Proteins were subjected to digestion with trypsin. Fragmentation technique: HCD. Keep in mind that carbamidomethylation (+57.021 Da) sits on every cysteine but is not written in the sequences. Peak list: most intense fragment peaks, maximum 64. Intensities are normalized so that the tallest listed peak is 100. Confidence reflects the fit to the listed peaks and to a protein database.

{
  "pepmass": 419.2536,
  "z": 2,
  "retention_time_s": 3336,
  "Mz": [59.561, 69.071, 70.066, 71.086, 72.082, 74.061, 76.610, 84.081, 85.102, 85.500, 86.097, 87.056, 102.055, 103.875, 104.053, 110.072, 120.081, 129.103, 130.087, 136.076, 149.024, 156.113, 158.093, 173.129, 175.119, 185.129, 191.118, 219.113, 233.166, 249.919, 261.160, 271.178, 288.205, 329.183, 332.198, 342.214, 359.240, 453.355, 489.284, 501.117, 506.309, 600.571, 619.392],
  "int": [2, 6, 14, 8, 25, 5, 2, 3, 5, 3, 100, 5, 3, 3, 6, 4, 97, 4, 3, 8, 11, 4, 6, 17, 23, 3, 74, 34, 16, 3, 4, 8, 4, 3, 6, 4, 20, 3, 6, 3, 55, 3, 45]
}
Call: AFIFALR
Estimated confidence: 0.99
Runners-up: nothing close
Calculated monoisotopic mass: 836.4909 Da
Cleavages seen: 5 of 6
Order taken from the database: A1-F2
Interpreted peaks: imm(L/I) (86.10) | imm(F) (120.08) | y1-NH3 (158.09) | y1 (175.12) | int. AL (185.13) | a2 (191.12) | b2 (219.11) | int. FI-CO (233.17) | int. FI (261.16) | y2-NH3 (271.18) | y2 (288.21) | b3 (332.20) | y3-NH3 (342.21) | y3 (359.24) | y4-NH3 (489.28) | y4 (506.31) | y5 (619.39)